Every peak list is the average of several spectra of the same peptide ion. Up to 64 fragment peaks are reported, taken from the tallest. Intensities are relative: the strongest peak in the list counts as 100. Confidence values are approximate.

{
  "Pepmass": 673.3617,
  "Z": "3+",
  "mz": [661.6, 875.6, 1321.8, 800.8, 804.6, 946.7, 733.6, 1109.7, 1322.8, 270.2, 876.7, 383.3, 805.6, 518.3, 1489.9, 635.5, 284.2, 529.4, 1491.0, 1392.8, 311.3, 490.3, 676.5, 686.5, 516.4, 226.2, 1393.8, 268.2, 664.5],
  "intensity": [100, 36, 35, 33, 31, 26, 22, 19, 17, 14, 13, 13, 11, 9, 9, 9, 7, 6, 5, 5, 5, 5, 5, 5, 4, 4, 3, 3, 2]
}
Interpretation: IDTAQPAPDYAAAVAFLRK
Conf.: 90%
Elemental formula: C92H144N24O27
Identified fragments: 383.3 is b4-H2O | 529.4 is b5 | 661.6 is y12^2 | 733.6 is y6 | 800.8 is y15-H2O^2 | 804.6 is y7 | 805.6 is y7+i | 875.6 is y8 | 876.7 is y8+i | 946.7 is y9 | 1109.7 is y10 | 1321.8 is y12 | 1322.8 is y12+i | 1392.8 is y13 | 1393.8 is y13+i | 1489.9 is y14 | 1491.0 is y14+i

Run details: Source organism: Zea mays. Fragmentation: HCD. Expect fragment mass errors of up to 0.5 m/z.